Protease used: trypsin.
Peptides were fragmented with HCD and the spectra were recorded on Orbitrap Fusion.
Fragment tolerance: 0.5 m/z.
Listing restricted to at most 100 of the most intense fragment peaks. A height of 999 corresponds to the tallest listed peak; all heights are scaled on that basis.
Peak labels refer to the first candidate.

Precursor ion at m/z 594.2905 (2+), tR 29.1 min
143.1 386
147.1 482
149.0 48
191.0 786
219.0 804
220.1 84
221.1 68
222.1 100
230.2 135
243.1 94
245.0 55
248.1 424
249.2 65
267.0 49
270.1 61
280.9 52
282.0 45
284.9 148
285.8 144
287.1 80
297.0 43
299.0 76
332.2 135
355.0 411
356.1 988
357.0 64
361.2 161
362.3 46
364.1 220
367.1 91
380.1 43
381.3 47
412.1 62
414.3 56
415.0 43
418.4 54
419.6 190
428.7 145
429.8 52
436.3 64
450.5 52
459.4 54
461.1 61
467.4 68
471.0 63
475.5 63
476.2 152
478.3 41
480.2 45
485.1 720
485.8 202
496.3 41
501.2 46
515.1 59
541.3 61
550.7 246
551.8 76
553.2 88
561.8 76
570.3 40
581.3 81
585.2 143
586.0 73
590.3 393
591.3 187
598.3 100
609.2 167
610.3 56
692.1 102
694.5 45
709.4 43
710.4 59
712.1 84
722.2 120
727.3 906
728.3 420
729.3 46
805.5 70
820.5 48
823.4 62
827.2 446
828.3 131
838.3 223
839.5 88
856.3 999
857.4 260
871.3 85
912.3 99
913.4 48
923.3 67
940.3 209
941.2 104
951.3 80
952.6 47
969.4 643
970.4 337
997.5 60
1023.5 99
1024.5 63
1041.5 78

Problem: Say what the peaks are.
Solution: 856.3 y7, 727.3 y6, 219.0 b2, 191.0 a2, 485.1 y8^2, 969.4 y8, 147.1 y1, 827.2 b7, 248.1 y2, 728.3 y6 M+1, 590.3 y5, 970.4 y8 M+1, 857.4 y7 M+1, 550.7 y9^2, 838.3 y7-H2O, 364.1 y6^2, 940.3 b8, 591.3 y5 M+1, 361.2 y3, 476.2 y4, 428.7 y7^2, 585.2 precursor-H2O^2, 332.2 b3, 828.3 b7 M+1, 941.2 b8 M+1, 598.3 b5, 839.5 y7-H2O M+1, 712.1 b6, 951.3 y8-H2O, 923.3 b8-NH3, 461.1 b4, 362.3 y3 M+1

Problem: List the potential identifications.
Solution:
- SMIEHNDITK - 0.99

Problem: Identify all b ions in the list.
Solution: b2, b3, b4, b5, b6, b7 and b8.

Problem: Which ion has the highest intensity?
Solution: You are looking at y7 at m/z 856.3, which corresponds to the last 7 residues (EHNDITK), charge 1+.